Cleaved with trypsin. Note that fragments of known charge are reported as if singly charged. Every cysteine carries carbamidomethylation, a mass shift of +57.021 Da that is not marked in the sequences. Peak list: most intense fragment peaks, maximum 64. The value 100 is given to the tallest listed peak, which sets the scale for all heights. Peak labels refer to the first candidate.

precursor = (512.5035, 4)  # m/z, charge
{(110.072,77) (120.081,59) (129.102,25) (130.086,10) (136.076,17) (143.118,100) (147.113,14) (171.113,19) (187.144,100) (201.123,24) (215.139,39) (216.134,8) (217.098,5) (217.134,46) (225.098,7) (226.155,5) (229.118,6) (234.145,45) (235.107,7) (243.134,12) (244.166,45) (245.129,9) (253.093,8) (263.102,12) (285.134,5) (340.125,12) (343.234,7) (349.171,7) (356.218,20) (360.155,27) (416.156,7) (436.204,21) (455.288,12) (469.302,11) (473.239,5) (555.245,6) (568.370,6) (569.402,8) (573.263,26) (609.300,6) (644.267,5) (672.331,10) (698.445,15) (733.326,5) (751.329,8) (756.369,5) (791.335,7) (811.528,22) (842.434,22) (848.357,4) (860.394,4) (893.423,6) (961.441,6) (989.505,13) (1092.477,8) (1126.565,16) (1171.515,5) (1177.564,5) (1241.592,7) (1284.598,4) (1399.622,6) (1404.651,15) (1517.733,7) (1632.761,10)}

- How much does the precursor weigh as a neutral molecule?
  Mass (neutral) 2045.985 Da, computed as (m/z − 1.00728) × 4.

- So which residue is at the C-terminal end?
  That is lysine (K).

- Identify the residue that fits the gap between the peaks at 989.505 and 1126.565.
  The gap amounts to 137.060; the matching residue is histidine (H) at residue mass 137.059.

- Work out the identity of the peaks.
  147.113	y1
234.145	y2
349.171	y3
436.204	y4
573.263	y5
672.331	y6
842.434	y8
989.505	y9
1126.565	y10
1241.592	y11
1404.651	y12
1517.733	y13
1632.761	y14
171.113	b2
129.102	y1-H2O
130.086	y1-NH3
216.134	y2-H2O
143.118	a2
201.123	DI-CO internal
217.134	PF-CO internal
225.098	HS internal
229.118	DI internal
235.107	FD-CO internal
245.129	PF internal
253.093	DH internal
263.102	FD internal
285.134	HF internal
340.125	HSD internal
360.155	PFD internal
416.156	YDH internal
473.239	LPFD internal
751.329	PFDIYD internal
110.072	Imm-H
120.081	Imm-F
136.076	Imm-Y

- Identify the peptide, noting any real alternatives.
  {"GLPFDIYDHFGLVHSDSK": "99%"}

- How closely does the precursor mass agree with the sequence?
  The computed m/z is 512.5034; the error is therefore +0.1 ppm.